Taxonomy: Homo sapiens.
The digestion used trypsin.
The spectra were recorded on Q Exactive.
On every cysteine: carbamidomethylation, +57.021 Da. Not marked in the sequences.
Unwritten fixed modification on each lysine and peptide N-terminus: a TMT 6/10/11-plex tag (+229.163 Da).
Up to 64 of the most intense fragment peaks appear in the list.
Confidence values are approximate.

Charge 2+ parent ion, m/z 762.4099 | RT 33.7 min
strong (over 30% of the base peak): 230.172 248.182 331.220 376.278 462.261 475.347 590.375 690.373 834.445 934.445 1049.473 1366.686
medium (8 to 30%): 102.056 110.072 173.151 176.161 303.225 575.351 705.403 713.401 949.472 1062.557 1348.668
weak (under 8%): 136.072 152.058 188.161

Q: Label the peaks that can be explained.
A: 475.347 [y2], 230.172 [cleaved tag], 1049.473 [b7], 690.373 [b4], 376.278 [y1], 590.375 [y3], 934.445 [b6], 834.445 [y5], 462.261 [b2], 331.220 [b1], 949.472 [y6], 1062.557 [y7], 575.351 [b3], 705.403 [y4], 303.225 [a1], 102.056 [imm E]

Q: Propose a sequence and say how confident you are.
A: TMLDEDDVK
Certainty: 99%
Also possible: none

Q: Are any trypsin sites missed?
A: None present.